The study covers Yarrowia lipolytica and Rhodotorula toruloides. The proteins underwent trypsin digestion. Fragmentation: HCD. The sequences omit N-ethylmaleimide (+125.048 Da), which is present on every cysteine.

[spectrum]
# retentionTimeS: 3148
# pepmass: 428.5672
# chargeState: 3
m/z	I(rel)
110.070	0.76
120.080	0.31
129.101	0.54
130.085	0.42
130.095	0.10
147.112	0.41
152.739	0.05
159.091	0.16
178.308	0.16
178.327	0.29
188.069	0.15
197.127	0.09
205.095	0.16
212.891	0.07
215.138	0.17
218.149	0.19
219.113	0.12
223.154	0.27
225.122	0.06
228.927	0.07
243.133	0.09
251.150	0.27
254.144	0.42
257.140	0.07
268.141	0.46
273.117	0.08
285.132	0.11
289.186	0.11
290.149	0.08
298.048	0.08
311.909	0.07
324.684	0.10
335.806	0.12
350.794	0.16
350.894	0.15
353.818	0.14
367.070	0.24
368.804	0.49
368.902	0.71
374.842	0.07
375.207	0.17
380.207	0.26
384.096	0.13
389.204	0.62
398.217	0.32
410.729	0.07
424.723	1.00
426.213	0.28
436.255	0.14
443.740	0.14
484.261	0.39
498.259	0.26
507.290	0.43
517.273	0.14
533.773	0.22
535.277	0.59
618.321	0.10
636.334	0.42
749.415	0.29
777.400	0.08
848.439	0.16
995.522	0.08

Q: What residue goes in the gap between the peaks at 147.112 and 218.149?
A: Difference 71.037, in line with alanine (A) (residue mass 71.037).

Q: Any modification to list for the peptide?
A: No modification to report.

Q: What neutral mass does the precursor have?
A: Subtract 1.00728 from the m/z and multiply the result by 3: 1282.680 Da.

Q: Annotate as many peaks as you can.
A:
147.112  y1 +K
218.149  y2 +A
289.186  y3 +A
436.255  y4 +F
507.290  y5 +A
636.334  y6 +E
749.415  y7 +L
375.207  y7^2
443.740  y8^2 +H
517.273  y9^2 +F
251.150  b2 +HI
398.217  b3 +F
535.277  b4 +H
268.141  b4^2
324.684  b5^2 +L
777.400  b6 +E
389.204  b6^2
848.439  b7 +A
424.723  b7^2
498.259  b8^2 +F
533.773  b9^2 +A
129.101  y1-18
130.085  y1-17
618.321  y6-18
380.207  b3-18
223.154  a2
215.138  int. LE-28
219.113  int. AF
225.122  int. LE-18
243.133  int. LE
257.140  int. FH-28
285.132  int. FH
290.149  int. AFA
110.070  imm(H)
120.080  imm(F)

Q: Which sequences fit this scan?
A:
1. HIFHLEAFAAK, probability 99%

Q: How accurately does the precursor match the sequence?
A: Expected m/z 428.5680; deviation -1.9 ppm.

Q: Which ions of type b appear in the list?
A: b2, b3, b4, b5, b6, b7, b8 and b9.

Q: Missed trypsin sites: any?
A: No, none.